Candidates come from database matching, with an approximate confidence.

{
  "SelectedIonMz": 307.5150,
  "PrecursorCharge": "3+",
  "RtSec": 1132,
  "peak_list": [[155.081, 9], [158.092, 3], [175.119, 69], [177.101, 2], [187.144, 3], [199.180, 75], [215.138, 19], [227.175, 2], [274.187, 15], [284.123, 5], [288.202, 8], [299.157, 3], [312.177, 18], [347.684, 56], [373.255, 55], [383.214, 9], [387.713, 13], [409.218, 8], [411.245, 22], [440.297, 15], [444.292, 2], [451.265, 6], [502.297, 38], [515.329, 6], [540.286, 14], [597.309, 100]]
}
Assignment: LIPGEVHR
Est. probability: 0.99
Chemical formula: C41H69N13O11
Calculated monoisotopic mass: 919.5240 Da
Precursor mass error: -0.8 ppm
Explained intensity: 65%
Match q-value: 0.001
Order taken from the database: none
Peak identities:
ion	m/z
y5	597.309
a2	199.180
y1	175.119
y6^2	347.684
y3	411.245
y2	312.177
y4	540.286
int PG	155.081
int PGE	284.123
y5^2	299.157
y1-NH3	158.092
b2	227.175

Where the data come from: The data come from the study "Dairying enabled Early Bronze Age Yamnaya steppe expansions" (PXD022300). Conditions of this sample: organism: Homo sapiens; material: dental calculus (ancient). Digestion: trypsin. The spectra were recorded on Q Exactive HF.